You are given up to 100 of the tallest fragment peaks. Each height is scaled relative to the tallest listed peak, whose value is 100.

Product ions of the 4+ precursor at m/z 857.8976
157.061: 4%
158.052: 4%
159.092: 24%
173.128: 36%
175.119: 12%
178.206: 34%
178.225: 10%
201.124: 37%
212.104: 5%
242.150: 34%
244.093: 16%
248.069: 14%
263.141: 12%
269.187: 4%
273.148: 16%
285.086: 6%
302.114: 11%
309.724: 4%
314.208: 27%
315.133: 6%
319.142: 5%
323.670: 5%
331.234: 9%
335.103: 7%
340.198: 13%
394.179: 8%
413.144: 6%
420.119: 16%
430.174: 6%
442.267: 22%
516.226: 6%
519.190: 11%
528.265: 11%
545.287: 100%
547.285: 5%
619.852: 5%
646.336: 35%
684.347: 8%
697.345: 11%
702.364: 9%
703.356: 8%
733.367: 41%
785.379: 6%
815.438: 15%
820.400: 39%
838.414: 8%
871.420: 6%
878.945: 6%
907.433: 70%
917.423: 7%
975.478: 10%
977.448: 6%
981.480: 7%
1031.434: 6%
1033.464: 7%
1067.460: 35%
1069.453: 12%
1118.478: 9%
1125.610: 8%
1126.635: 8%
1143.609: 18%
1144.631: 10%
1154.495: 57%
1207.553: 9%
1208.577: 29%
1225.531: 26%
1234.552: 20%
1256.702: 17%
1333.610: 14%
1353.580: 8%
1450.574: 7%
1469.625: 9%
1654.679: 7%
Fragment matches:
175.12  y1 +R
545.29  y4 +PC[Carbamidomethyl]I
273.15  y4 2+
646.34  y5 +T
323.67  y5 2+
733.37  y6 +S
820.40  y7 +S
907.43  y8 +S
1067.46  y9 +C[Carbamidomethyl]
1154.50  y10 +S
1225.53  y11 +A
1353.58  y12 +Q
201.12  b2 +SL
314.21  b3 +L
442.27  b4 +Q
1143.61  b11
1256.70  b12 +I
838.41  b16 2+
528.27  y4-NH3
1125.61  b11-H2O
619.85  b12-H2O 2+
878.95  b17-H2O 2+
173.13  a2
212.10  internal PN
242.15  internal LQ
244.09  internal DQ
248.07  internal C[Carbamidomethyl]S
302.11  internal WD
315.13  internal DQA
335.10  internal SC[Carbamidomethyl]S
340.20  internal PNK
420.12  internal C[Carbamidomethyl]SGD
430.17  internal WDQ
159.09  immonium W
Best hit: SLLQPNKFGGTIC[Carbamidomethyl]SGDVWDQASC[Carbamidomethyl]SSSTPC[Carbamidomethyl]IR
P(correct): 99%
PTMs: carbamidomethylation on C13, carbamidomethylation on C23 and carbamidomethylation on C29
Elemental formula: C143H226N42O50S3
Precursor mass error: +0.5 ppm
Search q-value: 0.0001
Precursor neutral mass: 3427.561 Da
Order taken from the database: S1-L2, P5-T11, C13-D16, V17-D19, P28-I30

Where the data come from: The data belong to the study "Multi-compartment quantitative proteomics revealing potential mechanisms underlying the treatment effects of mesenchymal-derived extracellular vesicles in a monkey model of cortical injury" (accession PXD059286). The specimen is from Macaca mulatta. Recorded for this sample: material: depleted plasma; health: cortical injury of primary motor cortex; time: 14 days after injury (before second infusion). Proteolysis was carried out with trypsin. Note that the data were acquired on Orbitrap Fusion Lumos with HCD fragmentation.